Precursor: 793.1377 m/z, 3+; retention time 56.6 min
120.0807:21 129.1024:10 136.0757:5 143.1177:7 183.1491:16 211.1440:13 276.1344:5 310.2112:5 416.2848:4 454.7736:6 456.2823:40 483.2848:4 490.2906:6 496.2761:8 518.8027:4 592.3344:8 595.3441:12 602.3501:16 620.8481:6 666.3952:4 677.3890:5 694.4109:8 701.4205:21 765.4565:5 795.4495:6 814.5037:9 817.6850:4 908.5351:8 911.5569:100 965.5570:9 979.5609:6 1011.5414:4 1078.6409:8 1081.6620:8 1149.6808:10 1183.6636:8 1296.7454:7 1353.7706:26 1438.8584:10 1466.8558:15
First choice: GLPLERWLIAFGIPLVGEVVAK [high]
Formula: C115H185N27O27
Theoretical neutral mass: 2376.3933 Da
Precursor mass error: -0.9 ppm
Matched intensity: 85%
Bond coverage: 11 of 21
Protein match: DNA ligase (ligA, B2UL69)
Residues the ladder does not order: G1-R6, W7-L8, G17-E18, V19-K22
Fragment assignments:
ion	m/z
y(4)	416.2848
y(6)	602.3501
y(7)	701.4205
y(8)	814.5037
y(9)	911.5569
y(9)++	456.2823
y(11)	1081.6620
b(6)	666.3952
b(8)	965.5570
b(8)++	483.2848
b(9)	1078.6409
b(10)	1149.6808
b(11)	1296.7454
b(12)	1353.7706
b(12)++	677.3890
b(13)	1466.8558
y(1)-H2O	129.1024
b(17)-NH3++	908.5351
a(2)	143.1177
a(13)	1438.8584
LP-CO internal	183.1491
LP internal	211.1440
AFG internal	276.1344
PLV internal	310.2112
PLVGE internal	496.2761
PLVGEV internal	595.3441
PLERWL internal	795.4495
imm F	120.0807

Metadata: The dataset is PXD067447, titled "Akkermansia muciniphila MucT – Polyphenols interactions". The sample analysed here came from Akkermansia muciniphila ATCC BAA-835. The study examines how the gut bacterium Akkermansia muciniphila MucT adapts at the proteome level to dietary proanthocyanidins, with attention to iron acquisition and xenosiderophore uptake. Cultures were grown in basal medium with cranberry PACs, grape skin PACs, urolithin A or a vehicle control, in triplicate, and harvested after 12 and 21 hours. Experimental condition: strain: MucT (ATCC BAA-835); material: cells; medium: basal medium; treatment: vehicle control; time: 12 h. Protease used: trypsin. The instrument was Orbitrap Exploris 480, and the fragmentation method was HCD.